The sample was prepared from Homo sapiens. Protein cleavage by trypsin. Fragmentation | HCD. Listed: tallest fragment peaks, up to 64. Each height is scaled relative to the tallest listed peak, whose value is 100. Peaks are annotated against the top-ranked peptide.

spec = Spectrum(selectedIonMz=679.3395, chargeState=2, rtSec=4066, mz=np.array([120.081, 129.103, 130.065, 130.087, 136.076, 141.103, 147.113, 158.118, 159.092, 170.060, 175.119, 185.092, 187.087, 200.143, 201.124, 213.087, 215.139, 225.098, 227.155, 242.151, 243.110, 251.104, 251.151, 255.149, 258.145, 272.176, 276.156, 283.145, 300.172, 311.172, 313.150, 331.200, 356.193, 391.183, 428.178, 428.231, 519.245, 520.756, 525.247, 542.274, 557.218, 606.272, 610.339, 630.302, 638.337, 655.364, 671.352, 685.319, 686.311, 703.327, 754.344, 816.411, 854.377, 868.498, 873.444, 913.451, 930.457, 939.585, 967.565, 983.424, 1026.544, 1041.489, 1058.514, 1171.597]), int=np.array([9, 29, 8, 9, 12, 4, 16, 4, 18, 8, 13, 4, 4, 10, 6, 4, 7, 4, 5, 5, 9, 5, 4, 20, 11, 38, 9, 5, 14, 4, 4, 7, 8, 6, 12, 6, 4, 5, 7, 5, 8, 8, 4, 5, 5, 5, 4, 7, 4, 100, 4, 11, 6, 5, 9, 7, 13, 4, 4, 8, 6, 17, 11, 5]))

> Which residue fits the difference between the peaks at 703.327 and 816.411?
Observed difference: 113.084. Matching residue: leucine or isoleucine (L/I). Residue mass: 113.084.

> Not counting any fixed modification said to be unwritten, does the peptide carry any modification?
Modifications to report: none.

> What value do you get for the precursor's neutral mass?
1356.664 Da, i.e. (m/z − 1.00728) × 2.

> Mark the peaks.
| m/z | ion |
|---|---|
| 147.113 | y1 +K |
| 276.156 | y2 +E |
| 391.183 | y3 +D |
| 519.245 | y4 +Q |
| 606.272 | y5 +S |
| 703.327 | y6 +P |
| 816.411 | y7 +I |
| 930.457 | y8 +N |
| 1058.514 | y9 +Q |
| 1171.597 | y10 +L |
| 300.172 | b2 +WL |
| 428.231 | b3 +Q |
| 542.274 | b4 +N |
| 655.364 | b5 +I |
| 129.103 | y1-H2O |
| 130.087 | y1-NH3 |
| 258.145 | y2-H2O |
| 685.319 | y6-H2O |
| 1041.489 | y9-NH3 |
| 520.756 | y9-H2O 2+ |
| 525.247 | b4-NH3 |
| 638.337 | b5-NH3 |
| 272.176 | a2 |
| 185.092 | internal-PS |
| 242.151 | internal-LQ |
| 243.110 | internal-QN |
| 313.150 | internal-PSQ |
| 356.193 | internal-LQN |
| 428.178 | internal-PSQD |
| 557.218 | internal-PSQDE |
| 159.092 | immonium W |

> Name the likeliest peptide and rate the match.
WLQNIPSQDEK
Certainty: confident, 99%

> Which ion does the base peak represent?
The ion at m/z 703.327 is y6, corresponding to the last 6 residues (PSQDEK), charge 1+.